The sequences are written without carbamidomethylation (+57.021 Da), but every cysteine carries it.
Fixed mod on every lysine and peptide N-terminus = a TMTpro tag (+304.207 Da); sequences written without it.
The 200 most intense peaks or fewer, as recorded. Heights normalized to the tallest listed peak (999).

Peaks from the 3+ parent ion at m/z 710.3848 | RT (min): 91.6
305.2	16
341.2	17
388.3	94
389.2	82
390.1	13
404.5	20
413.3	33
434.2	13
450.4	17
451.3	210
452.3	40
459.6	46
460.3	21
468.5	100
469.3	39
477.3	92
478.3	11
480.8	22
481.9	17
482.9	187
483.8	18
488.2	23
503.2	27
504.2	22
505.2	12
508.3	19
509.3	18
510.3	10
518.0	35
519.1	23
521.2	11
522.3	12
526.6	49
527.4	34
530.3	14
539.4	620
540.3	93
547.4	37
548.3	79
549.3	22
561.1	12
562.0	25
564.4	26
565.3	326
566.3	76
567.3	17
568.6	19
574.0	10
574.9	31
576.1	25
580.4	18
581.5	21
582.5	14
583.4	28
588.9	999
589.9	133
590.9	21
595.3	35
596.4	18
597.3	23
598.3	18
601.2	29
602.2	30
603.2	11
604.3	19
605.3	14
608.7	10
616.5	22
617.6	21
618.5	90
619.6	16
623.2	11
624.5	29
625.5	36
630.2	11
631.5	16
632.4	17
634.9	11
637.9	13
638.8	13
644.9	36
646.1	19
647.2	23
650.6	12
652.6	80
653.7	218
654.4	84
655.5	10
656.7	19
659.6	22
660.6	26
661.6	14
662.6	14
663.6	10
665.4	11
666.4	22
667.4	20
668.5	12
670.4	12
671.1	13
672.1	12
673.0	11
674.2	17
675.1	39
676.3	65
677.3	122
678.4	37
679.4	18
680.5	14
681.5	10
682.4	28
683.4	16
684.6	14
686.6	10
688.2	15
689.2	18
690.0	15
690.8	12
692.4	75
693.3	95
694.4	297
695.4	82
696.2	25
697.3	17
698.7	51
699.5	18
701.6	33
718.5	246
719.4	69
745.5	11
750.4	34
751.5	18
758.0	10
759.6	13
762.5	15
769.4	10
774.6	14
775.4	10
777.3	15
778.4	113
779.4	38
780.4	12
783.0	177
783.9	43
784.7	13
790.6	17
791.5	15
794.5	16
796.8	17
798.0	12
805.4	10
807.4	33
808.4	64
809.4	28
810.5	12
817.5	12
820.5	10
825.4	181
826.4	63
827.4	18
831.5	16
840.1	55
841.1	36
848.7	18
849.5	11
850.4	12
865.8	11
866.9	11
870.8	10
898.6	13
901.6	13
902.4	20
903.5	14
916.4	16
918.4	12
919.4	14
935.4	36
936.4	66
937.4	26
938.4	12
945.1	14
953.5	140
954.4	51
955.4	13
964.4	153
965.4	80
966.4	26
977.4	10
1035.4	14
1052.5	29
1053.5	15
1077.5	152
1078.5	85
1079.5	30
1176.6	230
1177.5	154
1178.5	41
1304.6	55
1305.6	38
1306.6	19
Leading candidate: ELCAWLVQMENK
ID confidence: confident, 99%
PTMs: only the fixed ones
Calculated mass: 2128.1306 Da
Share of listed intensity explained: 57%
Bonds covered: 8 of 11
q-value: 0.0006
Source protein: Nesprin-2 (SYNE2, Q8WXH0)
Measured neutral mass: 2128.133 Da
Stretches of unproven order: E1-A4
Fragment assignments: 588.9 [b7 2+], 539.4 [b6 2+], 565.3 [y2], 694.4 [y3], 718.5 [b9 2+], 1176.6 [b7], 451.3 [y1], 482.9 [b5 2+], 825.4 [y4], 783.0 [b10 2+ or y10-H2O 2+], 1177.5 [b7 M+1], 964.4 [b5], 1077.5 [b6], 953.5 [y5], 677.3 [y3-NH3], 778.4 [b4], 477.3 [y5 2+], 1078.5 [b6 M+1], 695.4 [y3 M+1], 652.6 [b8 2+], 965.4 [b5 M+1], 548.3 [y2-NH3], 566.3 [y2 M+1], 808.4 [y4-NH3], 826.4 [y4 M+1], 1304.6 [b8], 954.4 [y5 M+1], 452.3 [y1 M+1], 779.4 [b4 M+1], 1305.6 [b8 M+1], 678.4 [y3-NH3 M+1], 807.4 [y4-H2O], 1052.5 [y6], 809.4 [y4-NH3 M+1], 583.4 [y7 2+], 549.3 [y2-NH3 M+1], 1053.5 [y6 M+1]

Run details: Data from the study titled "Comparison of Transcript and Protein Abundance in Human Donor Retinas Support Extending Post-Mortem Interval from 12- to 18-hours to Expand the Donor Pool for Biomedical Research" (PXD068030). Species sampled: Homo sapiens. The sample: material: retina (macular punch inferior to fovea); mixed in multiplex: post-mortem interval 12 h and 18 h, 7 donors; fraction: high pH fraction 31% acetonitrile. Enzymatic digestion was performed using trypsin. These are CID spectra acquired on Orbitrap Eclipse. Fragment masses are of low resolution, good to about 0.5 m/z.